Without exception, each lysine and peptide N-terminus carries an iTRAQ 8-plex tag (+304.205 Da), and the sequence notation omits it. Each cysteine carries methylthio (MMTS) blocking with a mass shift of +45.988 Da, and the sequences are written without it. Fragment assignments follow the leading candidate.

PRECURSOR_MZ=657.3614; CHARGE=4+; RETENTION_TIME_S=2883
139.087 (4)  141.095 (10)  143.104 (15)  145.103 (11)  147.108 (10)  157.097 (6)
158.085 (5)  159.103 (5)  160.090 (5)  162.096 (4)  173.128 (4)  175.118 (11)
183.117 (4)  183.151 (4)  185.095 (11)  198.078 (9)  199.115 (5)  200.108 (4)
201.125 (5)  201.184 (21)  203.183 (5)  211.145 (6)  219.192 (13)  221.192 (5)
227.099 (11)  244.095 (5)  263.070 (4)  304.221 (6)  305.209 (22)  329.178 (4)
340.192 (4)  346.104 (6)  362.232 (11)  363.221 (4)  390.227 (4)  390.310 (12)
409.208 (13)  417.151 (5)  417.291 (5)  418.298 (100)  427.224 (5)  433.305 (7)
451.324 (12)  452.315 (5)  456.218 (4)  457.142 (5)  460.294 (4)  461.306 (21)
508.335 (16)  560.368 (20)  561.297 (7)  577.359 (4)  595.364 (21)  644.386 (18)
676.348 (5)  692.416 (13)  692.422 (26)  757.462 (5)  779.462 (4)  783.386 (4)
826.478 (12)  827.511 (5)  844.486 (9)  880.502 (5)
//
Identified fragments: y1 (451.324), y2 (508.335), y3 (595.364), y4 (692.422), y5 (779.462), y5++ (390.227), y6 (880.502), b1 (418.298), b3 (644.386), b4 (757.462), y1-H2O (433.305), y3-H2O (577.359), b5-H2O (826.478), a1 (390.310), SIQ internal (329.178), whole tag (305.209)
Rank 1: IPEISIQDM(ox)TAQVTSPSGK 0.99
Mods: oxidation on M9; Formula: C99[13C]14H192N28[15N]2O38S; Theoretical neutral mass: 2625.4145 Da; Precursor error: +0.8 ppm; Protein's organism: Homo sapiens; Observed mass: 2625.416 Da; Order not shown by the fragments: P2-E3, S5-V13

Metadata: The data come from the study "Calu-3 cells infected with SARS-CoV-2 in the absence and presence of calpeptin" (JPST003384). Organism(s): Homo sapiens. The sample: strain: Calu-3; material: cells. Proteins were proteolysed with trypsin. Mass spectrometer: TripleTOF 5600.